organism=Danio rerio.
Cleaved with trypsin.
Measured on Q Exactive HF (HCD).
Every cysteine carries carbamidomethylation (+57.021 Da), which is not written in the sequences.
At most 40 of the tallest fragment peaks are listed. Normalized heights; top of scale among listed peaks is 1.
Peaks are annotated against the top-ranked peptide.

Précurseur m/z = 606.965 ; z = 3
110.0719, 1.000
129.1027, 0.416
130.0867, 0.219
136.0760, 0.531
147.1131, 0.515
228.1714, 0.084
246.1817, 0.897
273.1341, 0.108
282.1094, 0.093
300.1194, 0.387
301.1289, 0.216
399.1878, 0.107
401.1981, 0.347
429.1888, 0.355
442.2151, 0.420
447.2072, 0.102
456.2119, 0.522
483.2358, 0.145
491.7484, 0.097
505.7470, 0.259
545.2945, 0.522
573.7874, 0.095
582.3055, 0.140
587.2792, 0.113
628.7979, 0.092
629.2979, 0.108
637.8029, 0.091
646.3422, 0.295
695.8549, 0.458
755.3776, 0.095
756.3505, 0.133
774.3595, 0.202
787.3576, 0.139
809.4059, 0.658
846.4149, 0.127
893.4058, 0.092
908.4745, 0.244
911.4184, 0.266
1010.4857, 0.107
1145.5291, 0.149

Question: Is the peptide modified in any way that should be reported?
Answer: None to report.

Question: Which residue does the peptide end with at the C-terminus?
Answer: K = lysine.

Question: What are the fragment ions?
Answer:
  147.1131 y1 +K
  246.1817 y2 +V
  545.2945 y5 +PSD
  646.3422 y6 +T
  809.4059 y7 +Y
  908.4745 y8 +V
  695.8549 y12^2
  429.1888 b4
  774.3595 b7 +PFT
  911.4184 b8 +H
  456.2119 b8^2
  1010.4857 b9 +V
  505.7470 b9^2
  587.2792 b10^2 +Y
  637.8029 b11^2 +T
  787.3576 b14^2 +PSD
  129.1027 y1-18
  130.0867 y1-17
  228.1714 y2-18
  755.3776 y13-18^2
  756.3505 b7-18
  893.4058 b8-18
  447.2072 b8-18^2
  628.7979 b11-18^2
  273.1341 YH-28 internal
  282.1094 PSD-18 internal
  300.1194 PSD internal
  301.1289 YH internal
  399.1878 PSDV internal
  483.2358 HPFT internal
  582.3055 PFTHV internal
  110.0719 H immonium
  136.0760 Y immonium
  629.2979 b11-18^2 iso1

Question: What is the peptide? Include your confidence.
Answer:
1. GAYHPFTHVYTPSDVK [0.99]

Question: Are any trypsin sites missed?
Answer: No.